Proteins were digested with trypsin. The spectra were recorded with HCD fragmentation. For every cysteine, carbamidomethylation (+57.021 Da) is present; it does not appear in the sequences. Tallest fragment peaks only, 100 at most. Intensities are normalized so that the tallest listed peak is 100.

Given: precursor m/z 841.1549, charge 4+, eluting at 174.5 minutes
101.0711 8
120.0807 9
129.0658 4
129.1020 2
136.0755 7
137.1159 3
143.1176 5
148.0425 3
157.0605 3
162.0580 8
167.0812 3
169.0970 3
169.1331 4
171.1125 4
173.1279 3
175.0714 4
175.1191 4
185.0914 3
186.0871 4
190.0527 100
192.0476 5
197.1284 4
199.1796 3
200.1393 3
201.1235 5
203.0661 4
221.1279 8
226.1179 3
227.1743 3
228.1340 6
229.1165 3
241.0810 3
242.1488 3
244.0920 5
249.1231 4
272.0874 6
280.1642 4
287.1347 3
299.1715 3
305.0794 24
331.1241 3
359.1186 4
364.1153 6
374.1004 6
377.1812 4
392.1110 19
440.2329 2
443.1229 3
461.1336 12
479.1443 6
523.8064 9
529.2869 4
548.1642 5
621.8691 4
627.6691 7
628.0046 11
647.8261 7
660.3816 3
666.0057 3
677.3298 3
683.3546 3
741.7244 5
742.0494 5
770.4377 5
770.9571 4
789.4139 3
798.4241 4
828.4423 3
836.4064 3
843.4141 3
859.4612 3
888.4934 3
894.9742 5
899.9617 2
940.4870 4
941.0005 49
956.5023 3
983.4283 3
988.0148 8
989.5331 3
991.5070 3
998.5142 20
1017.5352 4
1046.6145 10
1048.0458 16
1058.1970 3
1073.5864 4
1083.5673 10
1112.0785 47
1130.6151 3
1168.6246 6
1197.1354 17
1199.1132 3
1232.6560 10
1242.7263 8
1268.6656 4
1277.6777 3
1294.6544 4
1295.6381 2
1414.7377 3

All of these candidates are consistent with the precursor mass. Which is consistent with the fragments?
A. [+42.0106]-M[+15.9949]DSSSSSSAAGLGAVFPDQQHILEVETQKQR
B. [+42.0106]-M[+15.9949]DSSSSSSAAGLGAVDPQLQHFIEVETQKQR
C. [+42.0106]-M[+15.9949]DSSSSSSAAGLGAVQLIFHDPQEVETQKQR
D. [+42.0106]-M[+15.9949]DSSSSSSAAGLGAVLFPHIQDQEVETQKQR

Choose B, [+42.0106]-M[+15.9949]DSSSSSSAAGLGAVDPQLQHFIEVETQKQR. Matched b and y fragment ions: 22 for A, 27 for B, 21 for C and 21 for D.

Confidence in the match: 0.99
Marked peaks: imm. Q = 101.0711, imm. F = 120.0807, internal-AG = 129.0658, internal-GL-CO = 143.1176, internal-SS-H2O = 157.0605, a1 = 162.0580, internal-GL = 171.1125, internal-SS = 175.0714, y1 = 175.1191, b1 = 190.0527, internal-EV-CO = 201.1235, internal-DS = 203.0661, internal-PQ = 226.1179, internal-GLG = 228.1340, internal-EV = 229.1165, b2-CH4SO = 241.0810, internal-QL = 242.1488, y4(2+) = 280.1642, internal-SAAG = 287.1347, internal-AGLG = 299.1715, b2 = 305.0794, a3 = 364.1153, b3-H2O = 374.1004, b3 = 392.1110, b4-H2O = 461.1336, b4 = 479.1443, b5-H2O = 548.1642, y15(3+) = 627.6691, y15(3+) isotope = 628.0046, y5 = 660.3816, y16(3+) = 666.0057, y19(3+) = 741.7244, y6 = 789.4139, y21(3+) = 798.4241, y13(2+) = 828.4423, y7 = 888.4934, y15(2+) = 941.0005, y16(2+) = 998.5142, y8 = 1017.5352, y17(2+) = 1048.0458, y30(3+) = 1058.1970, y18(2+) = 1083.5673, y19(2+) = 1112.0785, y9 = 1130.6151, y20(2+) = 1168.6246, y21(2+) = 1197.1354, y22(2+) = 1232.6560, y10 = 1277.6777, y11 = 1414.7377